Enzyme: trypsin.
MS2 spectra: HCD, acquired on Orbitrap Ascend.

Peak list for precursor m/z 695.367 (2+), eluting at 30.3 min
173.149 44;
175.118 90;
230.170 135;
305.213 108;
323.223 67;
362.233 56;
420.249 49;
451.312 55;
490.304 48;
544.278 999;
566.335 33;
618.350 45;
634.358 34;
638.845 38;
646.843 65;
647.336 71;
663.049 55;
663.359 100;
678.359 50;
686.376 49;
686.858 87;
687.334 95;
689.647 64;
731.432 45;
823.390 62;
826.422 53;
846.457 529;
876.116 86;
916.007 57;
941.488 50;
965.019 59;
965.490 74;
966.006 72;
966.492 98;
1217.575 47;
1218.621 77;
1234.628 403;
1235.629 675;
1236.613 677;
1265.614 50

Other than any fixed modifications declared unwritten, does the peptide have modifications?
Yes: a TMTpro tag on the N-terminus.

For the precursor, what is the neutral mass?
M = (m/z − 1.00728) × 2 = 1388.719 Da.

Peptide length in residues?
A total of 11 residues.

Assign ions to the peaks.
{"y5": 544.278, "b6": 846.457, "whole tag": 305.213, "y1": 175.118, "precursor-NH3^2+": 686.858, "b1": 362.233, "b4": 618.350, "b5": 731.432}

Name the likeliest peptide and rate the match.
1. [TMTpro]-GQGALDPNGTR, 95%

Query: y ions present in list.
y1 and y5.

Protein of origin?
Chromobox protein homolog 8 (CBX8, Q9HC52, Homo sapiens), residues 296 to 306.